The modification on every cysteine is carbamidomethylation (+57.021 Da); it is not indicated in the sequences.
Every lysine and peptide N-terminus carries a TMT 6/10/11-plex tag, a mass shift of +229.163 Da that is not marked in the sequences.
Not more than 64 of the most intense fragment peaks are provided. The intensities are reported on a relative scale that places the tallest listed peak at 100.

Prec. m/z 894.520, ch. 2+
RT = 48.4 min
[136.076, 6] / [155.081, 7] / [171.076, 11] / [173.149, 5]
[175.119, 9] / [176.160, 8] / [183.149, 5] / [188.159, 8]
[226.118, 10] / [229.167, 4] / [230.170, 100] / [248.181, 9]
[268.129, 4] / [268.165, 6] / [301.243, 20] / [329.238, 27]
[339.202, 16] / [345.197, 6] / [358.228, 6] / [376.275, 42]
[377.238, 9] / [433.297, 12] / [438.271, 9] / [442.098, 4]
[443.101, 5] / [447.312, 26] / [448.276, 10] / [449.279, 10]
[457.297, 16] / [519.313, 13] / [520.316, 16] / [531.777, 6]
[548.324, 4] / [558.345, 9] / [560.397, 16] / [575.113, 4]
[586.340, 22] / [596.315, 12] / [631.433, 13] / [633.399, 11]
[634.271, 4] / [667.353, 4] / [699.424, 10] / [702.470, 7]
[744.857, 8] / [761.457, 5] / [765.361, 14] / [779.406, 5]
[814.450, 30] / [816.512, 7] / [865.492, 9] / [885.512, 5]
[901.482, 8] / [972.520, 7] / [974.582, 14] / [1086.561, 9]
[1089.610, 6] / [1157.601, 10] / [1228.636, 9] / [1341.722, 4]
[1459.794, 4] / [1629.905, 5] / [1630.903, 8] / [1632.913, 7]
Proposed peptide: VQELDSANAALAK
How sure: 99%
Next best: none found
Modified residues: only the fixed ones; Molecular formula: C72[13C]8H136N18[15N]2O25; Monoisotopic mass: 1787.0195 Da; Protein match: Paramyosin (A0A286QYA2); Residues: 213-225; Neutral mass: 1787.025 Da
Fragment ions:
* 230.170 = cleaved tag
* 301.243 = a1
* 329.238 = b1
* 376.275 = y1
* 447.312 = y2
* 457.297 = b2
* 558.345 = a3
* 560.397 = y3
* 586.340 = b3
* 631.433 = y4
* 699.424 = b4
* 702.470 = y5
* 814.450 = b5
* 816.512 = y6
* 885.512 = p-H2O++
* 901.482 = b6
* 972.520 = b7
* 974.582 = y8
* 1086.561 = b8
* 1089.610 = y9
* 1157.601 = b9
* 1228.636 = b10
* 1341.722 = b11
* 1459.794 = y12

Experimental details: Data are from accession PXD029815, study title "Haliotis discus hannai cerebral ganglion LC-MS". Species of origin: Haliotis discus hannai. Experimental condition: run type: fraction series; material: cerebral ganglion; time of day: 00:00 (group D) and 12:00 (group L) mixed in TMT set. Protease used: trypsin. Spectra were acquired by HCD fragmentation; the instrument was LTQ FT.